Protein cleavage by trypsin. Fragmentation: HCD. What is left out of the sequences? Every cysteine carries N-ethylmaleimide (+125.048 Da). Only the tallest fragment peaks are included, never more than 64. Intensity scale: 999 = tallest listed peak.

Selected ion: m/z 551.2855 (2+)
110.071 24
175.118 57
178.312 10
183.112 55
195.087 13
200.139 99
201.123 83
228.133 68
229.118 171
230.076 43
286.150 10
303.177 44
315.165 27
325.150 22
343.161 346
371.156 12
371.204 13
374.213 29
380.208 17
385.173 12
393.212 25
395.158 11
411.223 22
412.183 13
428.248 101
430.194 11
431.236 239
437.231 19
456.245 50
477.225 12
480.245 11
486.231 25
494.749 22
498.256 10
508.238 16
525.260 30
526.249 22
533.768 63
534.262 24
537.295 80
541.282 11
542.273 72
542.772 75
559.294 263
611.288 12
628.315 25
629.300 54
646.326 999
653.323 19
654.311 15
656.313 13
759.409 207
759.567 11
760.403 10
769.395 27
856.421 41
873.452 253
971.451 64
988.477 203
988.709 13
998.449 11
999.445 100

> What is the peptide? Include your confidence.
LDNLSQGAQR
How sure: high
Other possibilities: none found

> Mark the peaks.
m/z 175.118: y1
m/z 200.139: int NL-CO
m/z 201.123: a2
m/z 228.133: int NL
m/z 229.118: b2
m/z 230.076: int DN
m/z 286.150: y2-NH3
m/z 303.177: y2
m/z 315.165: a3
m/z 325.150: b3-H2O
m/z 343.161: b3
m/z 371.204: y7-H2O++
m/z 374.213: y3
m/z 380.208: y7++
m/z 428.248: a4
m/z 430.194: int DNLS
m/z 431.236: y4
m/z 437.231: y8++
m/z 456.245: b4
m/z 486.231: y9-NH3++
m/z 494.749: y9++
m/z 526.249: b5-NH3
m/z 542.772: prec-NH3++
m/z 559.294: y5
m/z 628.315: y6-H2O
m/z 629.300: y6-NH3
m/z 646.326: y6
m/z 653.323: b6-H2O
m/z 654.311: b6-NH3
m/z 759.409: y7
m/z 856.421: y8-NH3
m/z 873.452: y8
m/z 971.451: y9-NH3
m/z 988.477: y9

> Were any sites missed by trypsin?
None.